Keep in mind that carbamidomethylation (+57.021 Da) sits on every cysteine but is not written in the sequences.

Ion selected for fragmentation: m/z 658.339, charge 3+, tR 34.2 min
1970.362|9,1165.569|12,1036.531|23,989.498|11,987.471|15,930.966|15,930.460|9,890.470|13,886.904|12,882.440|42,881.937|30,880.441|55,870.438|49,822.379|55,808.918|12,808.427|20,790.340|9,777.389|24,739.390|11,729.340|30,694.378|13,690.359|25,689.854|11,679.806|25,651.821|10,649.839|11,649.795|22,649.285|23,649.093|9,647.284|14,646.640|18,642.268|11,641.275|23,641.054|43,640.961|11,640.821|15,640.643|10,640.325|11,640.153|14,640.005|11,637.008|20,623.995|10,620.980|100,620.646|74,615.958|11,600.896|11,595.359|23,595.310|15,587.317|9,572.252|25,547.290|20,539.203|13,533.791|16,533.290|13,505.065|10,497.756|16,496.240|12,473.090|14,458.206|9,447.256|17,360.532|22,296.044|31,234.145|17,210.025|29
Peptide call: LPM(ox)SLIHEGVGEVVFDSK [near certain]
Mods: oxidation on M3
Theoretical neutral mass: 1971.9976 Da
Stretches of unproven order: M3-I6, G11-E12, F15-D16, S17-K18
Fragment annotation: 234.145 = y2+, 496.240 = y4+, 595.310 = y5+, 694.378 = y6+, 880.441 = y8+, 1036.531 = y10+, 1165.569 = y11+, 651.821 = y12++, 881.937 = y16++, 930.460 = y17++, 620.646 = y17+++, 497.756 = b9++, 547.290 = b10++, 640.325 = b12++, 689.854 = b13++, 739.390 = b14++, 870.438 = b16++, 637.008 = precursor-CH4SO+++, 620.980 = y17+++ iso1, 640.821 = b12++ iso1, 882.440 = y16++ iso1, 930.966 = y17++ iso1

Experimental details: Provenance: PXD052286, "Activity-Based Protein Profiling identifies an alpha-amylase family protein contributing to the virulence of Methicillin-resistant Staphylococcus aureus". The sample derives from Staphylococcus aureus. Experimental condition: strain: USA300 JE2; material: cells; medium: tryptic soy agar with 100 mM MgCl2; time: 24 h growth; extract: streptavidin enrichment of probe-labelled proteins. Digest: trypsin. The fragmentation method was CID, and the measurements were made on LTQ Orbitrap.